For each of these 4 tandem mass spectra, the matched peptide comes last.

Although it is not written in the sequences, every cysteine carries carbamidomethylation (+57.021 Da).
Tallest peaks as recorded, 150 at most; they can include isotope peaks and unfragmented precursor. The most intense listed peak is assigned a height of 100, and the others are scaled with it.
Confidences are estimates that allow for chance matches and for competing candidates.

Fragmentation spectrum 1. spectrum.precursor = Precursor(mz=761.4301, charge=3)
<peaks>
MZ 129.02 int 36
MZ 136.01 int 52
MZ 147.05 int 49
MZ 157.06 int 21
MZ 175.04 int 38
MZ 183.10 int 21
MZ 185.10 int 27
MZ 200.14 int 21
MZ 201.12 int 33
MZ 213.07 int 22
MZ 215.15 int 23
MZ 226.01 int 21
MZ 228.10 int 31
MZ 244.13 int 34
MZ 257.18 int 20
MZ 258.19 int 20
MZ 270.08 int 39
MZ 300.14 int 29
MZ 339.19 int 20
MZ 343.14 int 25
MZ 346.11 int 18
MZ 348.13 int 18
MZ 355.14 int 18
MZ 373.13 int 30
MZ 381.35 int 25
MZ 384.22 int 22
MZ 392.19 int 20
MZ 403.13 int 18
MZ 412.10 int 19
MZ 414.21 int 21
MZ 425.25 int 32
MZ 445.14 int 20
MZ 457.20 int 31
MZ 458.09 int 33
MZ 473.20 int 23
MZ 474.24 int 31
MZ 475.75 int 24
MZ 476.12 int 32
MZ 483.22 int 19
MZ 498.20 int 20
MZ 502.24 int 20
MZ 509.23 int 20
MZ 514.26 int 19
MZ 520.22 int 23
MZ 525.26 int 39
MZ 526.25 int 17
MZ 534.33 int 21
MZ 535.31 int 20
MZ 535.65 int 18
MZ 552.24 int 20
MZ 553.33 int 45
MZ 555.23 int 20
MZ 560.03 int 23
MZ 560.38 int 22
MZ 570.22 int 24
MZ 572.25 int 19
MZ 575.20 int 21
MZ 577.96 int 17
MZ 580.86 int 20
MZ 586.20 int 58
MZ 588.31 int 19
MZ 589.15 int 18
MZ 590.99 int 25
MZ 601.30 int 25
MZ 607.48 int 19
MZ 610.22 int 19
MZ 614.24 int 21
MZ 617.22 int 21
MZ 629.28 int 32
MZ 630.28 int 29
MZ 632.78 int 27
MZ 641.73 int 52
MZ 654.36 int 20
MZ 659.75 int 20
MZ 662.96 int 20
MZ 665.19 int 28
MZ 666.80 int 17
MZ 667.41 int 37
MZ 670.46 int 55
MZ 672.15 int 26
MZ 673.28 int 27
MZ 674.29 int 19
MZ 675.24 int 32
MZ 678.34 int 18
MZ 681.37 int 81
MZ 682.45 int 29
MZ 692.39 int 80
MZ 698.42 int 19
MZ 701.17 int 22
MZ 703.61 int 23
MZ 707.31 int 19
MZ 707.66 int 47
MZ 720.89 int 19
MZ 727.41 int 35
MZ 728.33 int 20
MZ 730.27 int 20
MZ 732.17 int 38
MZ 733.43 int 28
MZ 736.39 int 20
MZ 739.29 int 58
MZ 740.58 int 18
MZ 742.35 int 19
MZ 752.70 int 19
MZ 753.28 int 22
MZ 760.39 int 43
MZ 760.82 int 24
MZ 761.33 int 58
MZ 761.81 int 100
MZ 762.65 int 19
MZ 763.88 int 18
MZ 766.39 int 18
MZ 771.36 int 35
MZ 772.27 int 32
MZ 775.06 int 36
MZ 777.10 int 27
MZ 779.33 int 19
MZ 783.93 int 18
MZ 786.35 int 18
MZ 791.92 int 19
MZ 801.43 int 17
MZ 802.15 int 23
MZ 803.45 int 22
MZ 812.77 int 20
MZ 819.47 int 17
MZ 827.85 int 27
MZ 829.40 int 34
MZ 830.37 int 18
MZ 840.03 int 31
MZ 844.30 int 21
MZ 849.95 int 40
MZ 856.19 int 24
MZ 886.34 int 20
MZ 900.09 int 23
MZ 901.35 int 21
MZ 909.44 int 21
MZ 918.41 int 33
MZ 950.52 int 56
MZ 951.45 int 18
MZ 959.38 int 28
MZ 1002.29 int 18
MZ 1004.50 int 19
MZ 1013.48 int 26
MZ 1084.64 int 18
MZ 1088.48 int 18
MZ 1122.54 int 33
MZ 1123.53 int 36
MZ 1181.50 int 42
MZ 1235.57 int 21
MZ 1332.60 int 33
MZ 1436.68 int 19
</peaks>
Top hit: RVSPIKPGDPIDYKDVELLK 99%
Modified residues: none
Matched intensity: 18%
Organism: Trichodesmium erythraeum
Fragment annotation:
y1	147.05
y3	373.13
y4	502.24
y5	601.30
y7	844.30
y9	1122.54
y10	1235.57
y11	1332.60
y11^2	666.80
y14^2	801.43
b3	343.14
b5	553.33
b6	681.37
b9	950.52
b9^2	475.75
b11^2	580.86
b14^2	783.93
b18^3	675.24
y6-H2O	698.42
a2	228.10
a1 or y1-H2O	129.02
Imm-Y	136.01
b6+i	682.45
b9+i	951.45

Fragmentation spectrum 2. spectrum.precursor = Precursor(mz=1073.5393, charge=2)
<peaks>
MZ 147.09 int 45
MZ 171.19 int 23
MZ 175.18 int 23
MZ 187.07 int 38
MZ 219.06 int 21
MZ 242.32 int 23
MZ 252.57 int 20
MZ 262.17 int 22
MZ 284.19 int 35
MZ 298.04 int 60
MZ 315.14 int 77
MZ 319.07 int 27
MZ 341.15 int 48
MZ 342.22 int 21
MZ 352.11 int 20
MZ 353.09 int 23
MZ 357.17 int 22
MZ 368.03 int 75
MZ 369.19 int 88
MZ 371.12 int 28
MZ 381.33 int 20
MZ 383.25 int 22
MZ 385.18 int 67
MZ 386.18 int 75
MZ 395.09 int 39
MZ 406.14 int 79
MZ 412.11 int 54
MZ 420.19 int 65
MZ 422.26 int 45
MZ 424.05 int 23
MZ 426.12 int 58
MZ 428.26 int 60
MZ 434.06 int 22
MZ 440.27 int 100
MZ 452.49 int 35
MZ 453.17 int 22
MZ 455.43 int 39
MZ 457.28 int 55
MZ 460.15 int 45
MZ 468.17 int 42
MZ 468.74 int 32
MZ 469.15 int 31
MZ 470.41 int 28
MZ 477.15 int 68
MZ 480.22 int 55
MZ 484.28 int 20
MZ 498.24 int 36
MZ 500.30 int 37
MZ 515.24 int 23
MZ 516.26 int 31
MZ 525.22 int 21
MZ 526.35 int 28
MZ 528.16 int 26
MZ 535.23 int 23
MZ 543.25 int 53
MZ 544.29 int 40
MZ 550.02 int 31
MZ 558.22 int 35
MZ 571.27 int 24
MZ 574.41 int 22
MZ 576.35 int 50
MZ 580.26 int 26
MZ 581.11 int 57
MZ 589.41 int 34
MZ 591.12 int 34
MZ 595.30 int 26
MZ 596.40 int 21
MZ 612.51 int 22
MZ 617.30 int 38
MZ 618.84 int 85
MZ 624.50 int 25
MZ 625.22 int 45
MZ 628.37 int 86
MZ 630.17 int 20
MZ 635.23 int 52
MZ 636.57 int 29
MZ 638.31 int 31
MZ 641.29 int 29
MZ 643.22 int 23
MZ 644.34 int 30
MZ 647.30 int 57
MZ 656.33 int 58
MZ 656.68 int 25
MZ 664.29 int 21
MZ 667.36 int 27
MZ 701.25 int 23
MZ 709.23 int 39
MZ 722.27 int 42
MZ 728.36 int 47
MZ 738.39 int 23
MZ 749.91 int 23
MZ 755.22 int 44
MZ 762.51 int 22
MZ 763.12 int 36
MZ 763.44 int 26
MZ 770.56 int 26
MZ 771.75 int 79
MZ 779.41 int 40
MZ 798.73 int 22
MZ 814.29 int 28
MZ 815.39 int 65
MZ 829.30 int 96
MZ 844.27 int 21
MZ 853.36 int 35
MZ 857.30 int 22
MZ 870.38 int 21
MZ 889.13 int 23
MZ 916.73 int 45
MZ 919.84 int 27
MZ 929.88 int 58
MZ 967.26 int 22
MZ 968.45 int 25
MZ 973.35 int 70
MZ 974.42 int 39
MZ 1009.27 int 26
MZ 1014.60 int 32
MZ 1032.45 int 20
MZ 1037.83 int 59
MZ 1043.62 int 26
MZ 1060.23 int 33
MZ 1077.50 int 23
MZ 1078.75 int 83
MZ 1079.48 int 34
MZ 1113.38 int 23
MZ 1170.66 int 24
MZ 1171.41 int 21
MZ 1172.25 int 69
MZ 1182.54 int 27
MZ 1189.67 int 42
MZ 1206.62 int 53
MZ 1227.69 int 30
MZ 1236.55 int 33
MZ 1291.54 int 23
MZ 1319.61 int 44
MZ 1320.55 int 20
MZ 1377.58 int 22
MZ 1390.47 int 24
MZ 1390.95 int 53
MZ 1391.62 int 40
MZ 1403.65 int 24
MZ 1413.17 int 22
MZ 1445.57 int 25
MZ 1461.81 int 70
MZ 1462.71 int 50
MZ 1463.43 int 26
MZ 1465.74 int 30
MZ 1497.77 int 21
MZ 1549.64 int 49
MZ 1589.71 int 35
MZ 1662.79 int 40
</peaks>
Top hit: QADAVLSAALEAIMDAVASGDK 99%
Modified residues: none
Matched intensity: 16%
Organism: Trichodesmium erythraeum
Fragment annotation:
y1	147.09
y2	262.17
y3	319.07
y4	406.14
y5	477.15
y6	576.35
y7	647.30
y11	1077.50
y12	1206.62
y13	1319.61
y15	1461.81
y19^2	916.73
b3	315.14
b4	386.18
b5-NH3	468.17
b6-H2O	580.26
b7-H2O	667.36
b8-H2O	738.39
y13+i	1320.55
y15+i	1462.71

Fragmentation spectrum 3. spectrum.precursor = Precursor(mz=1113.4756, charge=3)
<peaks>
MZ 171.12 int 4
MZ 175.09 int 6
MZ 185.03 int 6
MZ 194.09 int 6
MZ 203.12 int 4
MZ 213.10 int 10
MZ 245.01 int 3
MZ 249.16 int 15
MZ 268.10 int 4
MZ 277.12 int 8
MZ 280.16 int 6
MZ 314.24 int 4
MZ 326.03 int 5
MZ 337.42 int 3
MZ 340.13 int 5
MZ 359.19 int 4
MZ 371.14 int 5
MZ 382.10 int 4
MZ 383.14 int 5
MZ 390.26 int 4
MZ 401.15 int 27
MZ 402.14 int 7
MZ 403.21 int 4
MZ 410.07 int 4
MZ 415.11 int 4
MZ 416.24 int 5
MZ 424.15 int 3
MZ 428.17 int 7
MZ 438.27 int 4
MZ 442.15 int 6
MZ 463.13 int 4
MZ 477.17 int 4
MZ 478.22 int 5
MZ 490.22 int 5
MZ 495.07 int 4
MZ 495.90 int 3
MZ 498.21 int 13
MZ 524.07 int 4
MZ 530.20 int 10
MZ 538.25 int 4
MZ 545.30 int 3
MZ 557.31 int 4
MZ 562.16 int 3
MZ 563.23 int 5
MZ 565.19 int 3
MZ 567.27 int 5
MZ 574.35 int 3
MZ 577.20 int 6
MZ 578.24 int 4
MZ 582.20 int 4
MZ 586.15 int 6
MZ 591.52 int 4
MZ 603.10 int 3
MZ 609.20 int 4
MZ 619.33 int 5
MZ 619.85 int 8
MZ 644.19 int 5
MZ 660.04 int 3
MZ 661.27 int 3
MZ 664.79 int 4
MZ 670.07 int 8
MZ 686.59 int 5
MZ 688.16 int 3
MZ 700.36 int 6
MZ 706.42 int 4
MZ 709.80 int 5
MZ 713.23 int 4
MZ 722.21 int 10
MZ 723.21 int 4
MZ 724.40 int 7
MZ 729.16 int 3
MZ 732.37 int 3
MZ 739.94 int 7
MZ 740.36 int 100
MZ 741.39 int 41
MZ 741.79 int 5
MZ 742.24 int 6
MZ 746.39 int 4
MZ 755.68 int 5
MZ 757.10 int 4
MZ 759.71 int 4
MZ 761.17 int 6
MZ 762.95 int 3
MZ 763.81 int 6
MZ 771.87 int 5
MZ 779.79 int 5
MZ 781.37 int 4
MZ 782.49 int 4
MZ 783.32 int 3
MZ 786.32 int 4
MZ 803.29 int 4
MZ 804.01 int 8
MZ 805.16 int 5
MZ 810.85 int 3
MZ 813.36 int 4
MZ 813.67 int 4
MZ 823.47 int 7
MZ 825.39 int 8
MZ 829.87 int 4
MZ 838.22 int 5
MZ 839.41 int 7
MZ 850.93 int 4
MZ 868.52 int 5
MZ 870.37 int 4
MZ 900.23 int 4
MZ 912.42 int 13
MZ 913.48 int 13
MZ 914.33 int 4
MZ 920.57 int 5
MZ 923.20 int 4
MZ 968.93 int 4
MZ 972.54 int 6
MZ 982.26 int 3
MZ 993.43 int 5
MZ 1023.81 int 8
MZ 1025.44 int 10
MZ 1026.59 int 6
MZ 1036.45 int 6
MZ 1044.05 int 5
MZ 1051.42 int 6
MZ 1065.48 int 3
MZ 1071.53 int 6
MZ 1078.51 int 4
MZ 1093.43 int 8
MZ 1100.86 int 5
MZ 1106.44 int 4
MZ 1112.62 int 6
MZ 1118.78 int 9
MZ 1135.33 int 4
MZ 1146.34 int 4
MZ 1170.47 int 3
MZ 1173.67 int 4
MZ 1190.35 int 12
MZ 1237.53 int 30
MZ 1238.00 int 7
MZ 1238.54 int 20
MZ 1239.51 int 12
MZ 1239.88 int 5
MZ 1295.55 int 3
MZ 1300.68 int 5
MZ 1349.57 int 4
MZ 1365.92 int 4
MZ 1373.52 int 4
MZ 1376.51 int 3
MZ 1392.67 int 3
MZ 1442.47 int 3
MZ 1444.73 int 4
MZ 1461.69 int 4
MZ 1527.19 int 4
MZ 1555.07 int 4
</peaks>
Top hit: YLISMDENSENNADSDDSTPDIGDPIEPER 90%
Modified residues: none
Matched intensity: 30%
Organism: Trichodesmium erythraeum
Fragment annotation:
y1	175.09
y3	401.15
y4	530.20
y6	740.36
y8	912.42
y9	1025.44
y11	1237.53
b2	277.12
b3	390.26
b4	477.17
y3-H2O	383.14
a2	249.16
y3+i	402.14
y6+i	741.39
y9+i	1026.59

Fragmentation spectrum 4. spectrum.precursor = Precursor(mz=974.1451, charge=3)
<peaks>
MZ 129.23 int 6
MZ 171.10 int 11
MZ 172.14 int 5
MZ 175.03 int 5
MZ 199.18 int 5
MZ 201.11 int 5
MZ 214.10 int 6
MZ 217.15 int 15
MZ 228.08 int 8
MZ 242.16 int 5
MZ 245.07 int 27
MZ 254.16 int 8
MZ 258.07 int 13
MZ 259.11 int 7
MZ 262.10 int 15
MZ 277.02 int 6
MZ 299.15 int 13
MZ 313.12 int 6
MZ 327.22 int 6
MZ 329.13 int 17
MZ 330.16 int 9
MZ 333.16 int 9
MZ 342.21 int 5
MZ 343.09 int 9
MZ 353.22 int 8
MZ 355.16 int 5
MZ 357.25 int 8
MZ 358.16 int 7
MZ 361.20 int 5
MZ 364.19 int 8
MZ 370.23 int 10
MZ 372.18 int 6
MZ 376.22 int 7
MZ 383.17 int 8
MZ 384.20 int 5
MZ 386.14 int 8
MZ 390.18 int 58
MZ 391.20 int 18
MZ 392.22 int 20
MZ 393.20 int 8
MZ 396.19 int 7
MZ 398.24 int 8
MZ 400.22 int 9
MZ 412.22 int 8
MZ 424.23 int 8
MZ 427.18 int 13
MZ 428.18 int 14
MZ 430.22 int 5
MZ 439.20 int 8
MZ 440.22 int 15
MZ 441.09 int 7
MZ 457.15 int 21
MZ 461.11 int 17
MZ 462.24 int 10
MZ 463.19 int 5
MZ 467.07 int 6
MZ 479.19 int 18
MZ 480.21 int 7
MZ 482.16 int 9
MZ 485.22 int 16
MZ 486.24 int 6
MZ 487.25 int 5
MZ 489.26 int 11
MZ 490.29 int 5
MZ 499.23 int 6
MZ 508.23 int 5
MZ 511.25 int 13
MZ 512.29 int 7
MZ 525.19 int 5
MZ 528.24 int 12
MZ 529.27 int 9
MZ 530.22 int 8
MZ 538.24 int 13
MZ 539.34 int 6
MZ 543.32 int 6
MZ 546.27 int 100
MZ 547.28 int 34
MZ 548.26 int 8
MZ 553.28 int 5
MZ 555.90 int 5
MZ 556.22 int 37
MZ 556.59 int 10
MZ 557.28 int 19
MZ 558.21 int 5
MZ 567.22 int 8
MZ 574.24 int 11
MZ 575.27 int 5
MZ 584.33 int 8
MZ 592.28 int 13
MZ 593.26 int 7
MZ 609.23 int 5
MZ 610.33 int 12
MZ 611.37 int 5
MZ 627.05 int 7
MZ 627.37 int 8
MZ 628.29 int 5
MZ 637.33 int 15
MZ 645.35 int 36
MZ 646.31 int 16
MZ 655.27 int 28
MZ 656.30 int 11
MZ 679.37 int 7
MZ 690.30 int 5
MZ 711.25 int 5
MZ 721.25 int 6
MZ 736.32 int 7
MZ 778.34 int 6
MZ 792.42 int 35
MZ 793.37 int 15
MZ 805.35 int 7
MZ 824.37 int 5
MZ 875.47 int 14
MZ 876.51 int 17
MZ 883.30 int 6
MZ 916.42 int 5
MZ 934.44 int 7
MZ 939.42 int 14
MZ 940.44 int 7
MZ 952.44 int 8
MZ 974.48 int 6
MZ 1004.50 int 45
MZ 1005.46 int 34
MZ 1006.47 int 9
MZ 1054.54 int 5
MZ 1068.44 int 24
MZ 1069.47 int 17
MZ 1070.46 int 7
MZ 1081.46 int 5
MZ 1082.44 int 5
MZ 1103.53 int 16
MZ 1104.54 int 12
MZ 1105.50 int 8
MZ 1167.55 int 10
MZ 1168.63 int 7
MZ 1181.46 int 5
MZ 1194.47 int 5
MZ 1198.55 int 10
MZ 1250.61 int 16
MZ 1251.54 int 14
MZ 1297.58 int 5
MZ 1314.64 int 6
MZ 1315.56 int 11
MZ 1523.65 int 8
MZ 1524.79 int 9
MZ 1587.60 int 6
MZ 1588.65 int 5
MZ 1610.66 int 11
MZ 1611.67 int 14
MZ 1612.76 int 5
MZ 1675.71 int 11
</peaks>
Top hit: AVAGEAGVPFFSISGSEFVEM(ox)FVGVGASR 99%
Modified residues: oxidation on M21
Matched intensity: 40%
Organism: Trichodesmium erythraeum
Fragment annotation:
y1	175.03
y2	262.10
y3	333.16
y4	390.18
y5	489.26
y6	546.27
y7	645.35
y8	792.42
y9	939.42
y10	1068.44
y11	1167.55
y11^2	584.33
y12	1314.64
b2	171.10
b3	242.16
b4	299.15
b5	428.18
b6	499.23
b7	556.22
b8	655.27
y4-H2O	372.18
y7-H2O	627.37
y12-NH3	1297.58
b7-H2O	538.24
b8-H2O	637.33
a3	214.10
a5	400.22
y2-NH3 or y5^2	245.07
y6-H2O or a7	528.24
y4+i	391.20
y6+i	547.28
y7+i	646.31
b8+i	656.30
y8+i	793.37
y9+i	940.44
y10+i	1069.47
y11+i	1168.63

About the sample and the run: Organism(s): Trichodesmium erythraeum IMS101. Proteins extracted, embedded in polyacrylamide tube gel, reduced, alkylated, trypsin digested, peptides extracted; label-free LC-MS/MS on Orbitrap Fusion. Experimental condition: strain: IMS101. Protease for the digest: trypsin. Instrument | Orbitrap Fusion. MS2 resolution: low (0.5 m/z tolerance).